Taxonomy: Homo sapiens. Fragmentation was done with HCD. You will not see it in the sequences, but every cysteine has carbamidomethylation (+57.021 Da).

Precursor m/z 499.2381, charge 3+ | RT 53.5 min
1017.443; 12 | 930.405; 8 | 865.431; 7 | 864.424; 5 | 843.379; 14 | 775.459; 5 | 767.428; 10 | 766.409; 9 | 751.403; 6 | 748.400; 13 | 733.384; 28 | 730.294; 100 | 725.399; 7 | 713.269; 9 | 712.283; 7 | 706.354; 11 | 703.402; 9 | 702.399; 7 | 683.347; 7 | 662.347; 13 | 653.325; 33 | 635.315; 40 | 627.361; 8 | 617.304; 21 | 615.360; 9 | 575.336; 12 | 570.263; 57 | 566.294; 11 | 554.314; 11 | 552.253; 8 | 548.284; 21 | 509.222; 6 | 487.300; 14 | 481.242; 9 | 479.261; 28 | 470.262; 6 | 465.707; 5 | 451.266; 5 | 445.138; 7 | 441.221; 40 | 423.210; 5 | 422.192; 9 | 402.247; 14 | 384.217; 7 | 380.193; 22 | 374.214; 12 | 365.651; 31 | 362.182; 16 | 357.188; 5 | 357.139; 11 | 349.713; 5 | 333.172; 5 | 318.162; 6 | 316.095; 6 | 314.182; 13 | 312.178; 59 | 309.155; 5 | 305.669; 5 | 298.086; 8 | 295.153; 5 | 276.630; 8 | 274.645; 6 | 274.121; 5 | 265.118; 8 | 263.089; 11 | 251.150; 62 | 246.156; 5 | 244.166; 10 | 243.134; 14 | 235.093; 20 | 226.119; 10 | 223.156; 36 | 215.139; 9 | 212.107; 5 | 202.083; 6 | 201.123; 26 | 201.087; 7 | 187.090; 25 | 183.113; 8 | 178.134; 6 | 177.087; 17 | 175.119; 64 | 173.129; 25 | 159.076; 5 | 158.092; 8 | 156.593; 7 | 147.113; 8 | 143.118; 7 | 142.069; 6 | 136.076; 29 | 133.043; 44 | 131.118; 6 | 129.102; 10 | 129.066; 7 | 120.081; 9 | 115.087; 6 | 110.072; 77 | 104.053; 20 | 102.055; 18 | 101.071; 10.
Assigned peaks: 175.119 y1 | 312.178 y2 | 156.593 y2++ | 441.221 y3 | 570.263 y4 | 730.294 y5 | 365.651 y5++ | 843.379 y6 | 422.192 y6++ | 930.405 y7 | 465.707 y7++ | 1017.443 y8 | 509.222 y8++ | 251.150 b2 | 380.193 b3 | 479.261 b4 | 566.294 b5 | 653.325 b6 | 766.409 b7 | 158.092 y1-NH3 | 295.153 y2-NH3 | 423.210 y3-H2O | 212.107 y3-H2O++ | 552.253 y4-H2O | 276.630 y4-H2O++ | 712.283 y5-H2O | 713.269 y5-NH3 | 357.139 y5-NH3++ | 362.182 b3-H2O | 548.284 b5-H2O | 274.645 b5-H2O++ | 635.315 b6-H2O | 318.162 b6-H2O++ | 748.400 b7-H2O | 223.156 a2 | 451.266 a4 | 173.129 internal SL-CO | 183.113 internal SL-H2O | 201.123 internal SL | 215.139 internal LE-CO | 243.134 internal LE | 274.121 internal LC | 102.055 imm(E) | 110.072 imm(H) | 133.043 imm(C(cam))
Potential peptides: {"HLEVSSLCEEHR": 0.99}
PTMs: only the fixed ones | Calculated mass: 1494.6885 Da | Explained intensity: 65% | Species: Homo sapiens | Precursor neutral mass: 1494.692 Da